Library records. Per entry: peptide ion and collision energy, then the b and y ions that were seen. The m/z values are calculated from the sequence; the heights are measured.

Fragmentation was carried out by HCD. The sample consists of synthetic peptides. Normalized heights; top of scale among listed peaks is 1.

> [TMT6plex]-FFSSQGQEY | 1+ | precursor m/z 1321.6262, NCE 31
182.081, int 0.02 = y(1)
377.239, int 0.97 = b(1)
524.307, int 0.98 = b(2)
611.339, int 0.93 = b(3)
624.262, int 0.03 = y(5)
698.371, int 0.72 = b(4)
711.294, int 0.02 = y(6)
826.430, int 1.00 = b(5)
883.451, int 0.70 = b(6)
945.395, int 0.05 = y(8)
1011.510, int 1.00 = b(7)
1140.552, int 0.94 = b(8)

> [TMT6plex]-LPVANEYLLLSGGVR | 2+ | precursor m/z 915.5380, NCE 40
175.119, int 0.43 = y(1)
274.187, int 0.03 = y(2)
331.209, int 0.06 = y(3)
343.254, int 1.00 = b(1)
388.230, int 0.13 = y(4)
440.307, int 0.13 = b(2)
475.262, int 0.16 = y(5)
539.375, int 0.17 = b(3)
588.346, int 0.15 = y(6)
610.413, int 0.13 = b(4)
701.430, int 0.15 = y(7)
724.456, int 0.11 = b(5)
814.515, int 0.14 = y(8)
853.498, int 0.31 = b(6)
977.578, int 0.29 = y(9)
1016.561, int 0.19 = b(7)
1106.620, int 0.10 = y(10)
1129.646, int 0.10 = b(8)
1220.663, int 0.13 = y(11)
1242.729, int 0.04 = b(9)
1291.700, int 0.24 = y(12)
1390.769, int 0.09 = y(13)
1487.822, int 0.82 = y(14)

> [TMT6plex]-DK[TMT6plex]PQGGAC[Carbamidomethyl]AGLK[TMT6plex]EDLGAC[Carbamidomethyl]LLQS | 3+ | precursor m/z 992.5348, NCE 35
234.108, int 0.47 = y(2)
345.197, int 1.00 = b(1)
351.731, int 0.32 = b(2)²⁺
464.287, int 0.24 = b(4)²⁺
521.308, int 0.32 = b(6)²⁺
556.827, int 0.24 = b(7)²⁺
636.842, int 0.29 = b(8)²⁺
672.361, int 0.24 = b(9)²⁺
700.871, int 0.24 = b(10)²⁺
702.455, int 0.39 = b(2)
757.414, int 0.21 = b(11)²⁺
936.042, int 0.26 = b(12)²⁺
1000.564, int 0.42 = b(13)²⁺
1058.077, int 0.95 = b(14)²⁺
1114.619, int 0.53 = b(15)²⁺
1143.130, int 0.37 = b(16)²⁺
1178.649, int 0.45 = b(17)²⁺
1258.664, int 0.53 = b(18)²⁺
1315.206, int 0.29 = b(19)²⁺
1316.204, int 0.26 = y(21)²⁺

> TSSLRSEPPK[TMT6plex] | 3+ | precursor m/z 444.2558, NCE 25
189.087, int 0.19 = b(2)
237.168, int 0.06 = y(2)²⁺
285.694, int 0.63 = y(3)²⁺
376.276, int 0.15 = y(1)
381.193, int 0.08 = b(7)²⁺
429.719, int 0.06 = b(8)²⁺
471.782, int 0.04 = y(6)²⁺
473.328, int 0.57 = y(2)
528.324, int 0.09 = y(7)²⁺
545.304, int 0.04 = b(5)
570.381, int 0.17 = y(3)
571.840, int 1.00 = y(8)²⁺
615.356, int 0.42 = y(9)²⁺
632.336, int 0.02 = b(6)
761.379, int 0.39 = b(7)
858.432, int 0.01 = b(8)

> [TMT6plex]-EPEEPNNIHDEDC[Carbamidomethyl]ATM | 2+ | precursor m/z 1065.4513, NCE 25
359.213, int 0.66 = b(1)
482.174, int 0.07 = y(4)
585.308, int 0.19 = b(3)
645.320, int 0.27 = b(9)²⁺
702.833, int 0.30 = b(10)²⁺
714.351, int 0.51 = b(4)
726.243, int 0.07 = y(6)
767.355, int 0.42 = b(11)²⁺
824.868, int 0.76 = b(12)²⁺
841.270, int 0.08 = y(7)
886.349, int 0.10 = y(15)²⁺
904.883, int 0.62 = b(13)²⁺
925.446, int 0.07 = b(6)
940.402, int 1.00 = b(14)²⁺
978.329, int 0.48 = y(8)
990.926, int 0.83 = b(15)²⁺
1039.489, int 0.16 = b(7)
1091.413, int 0.08 = y(9)
1152.573, int 0.49 = b(8)
1205.456, int 0.05 = y(10)
1289.632, int 0.16 = b(9)
1404.659, int 0.06 = b(10)
1416.552, int 0.08 = y(12)

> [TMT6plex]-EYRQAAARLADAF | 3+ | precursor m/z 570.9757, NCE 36
166.086, int 1.00 = y(1)
237.123, int 0.17 = y(2)
339.692, int 0.67 = b(3)²⁺
359.213, int 0.50 = b(1)
510.277, int 0.17 = b(7)²⁺
676.857, int 0.67 = y(12)²⁺
834.447, int 0.17 = y(8)
905.484, int 0.17 = y(9)